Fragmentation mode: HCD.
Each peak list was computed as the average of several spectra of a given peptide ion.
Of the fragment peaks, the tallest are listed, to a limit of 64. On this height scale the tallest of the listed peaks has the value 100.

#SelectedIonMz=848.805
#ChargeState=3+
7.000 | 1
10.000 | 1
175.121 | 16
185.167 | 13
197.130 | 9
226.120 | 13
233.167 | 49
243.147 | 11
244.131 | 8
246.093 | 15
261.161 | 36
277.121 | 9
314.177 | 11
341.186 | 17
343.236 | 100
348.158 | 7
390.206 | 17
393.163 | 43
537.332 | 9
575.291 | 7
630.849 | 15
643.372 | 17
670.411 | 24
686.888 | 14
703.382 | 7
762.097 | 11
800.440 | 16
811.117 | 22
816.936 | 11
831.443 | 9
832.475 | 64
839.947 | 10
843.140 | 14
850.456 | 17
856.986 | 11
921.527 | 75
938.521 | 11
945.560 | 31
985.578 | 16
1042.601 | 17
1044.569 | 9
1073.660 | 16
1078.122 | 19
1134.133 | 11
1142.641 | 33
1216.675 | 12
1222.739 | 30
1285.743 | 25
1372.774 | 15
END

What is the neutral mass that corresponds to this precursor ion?
Taking the proton mass 1.00728 off the m/z and then multiplying by 3 gives 2543.393 Da.

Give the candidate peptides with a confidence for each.
IFEANKPMLKSPDKIYPGQVLR - 0.99

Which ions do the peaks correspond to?
175.121 → y(1)
832.475 → y(7)
945.560 → y(8)
1073.660 → y(9)
537.332 → y(9)^2+
1285.743 → y(11)
643.372 → y(11)^2+
1372.774 → y(12)
686.888 → y(12)^2+
921.527 → y(16)^2+
985.578 → y(17)^2+
1042.601 → y(18)^2+
1078.122 → y(19)^2+
1142.641 → y(20)^2+
762.097 → y(20)^3+
811.117 → y(21)^3+
261.161 → b(2)
390.206 → b(3)
575.291 → b(5)
703.382 → b(6)
800.440 → b(7)
1044.569 → b(9)
856.986 → b(15)^2+
938.521 → b(16)^2+
1134.133 → y(20)-NH3^2+
233.167 → a(2)
843.140 → precursor-NH3^3+
243.147 → internal NK
244.131 → internal DK
277.121 → internal FE
341.186 → internal PDK
348.158 → internal FEA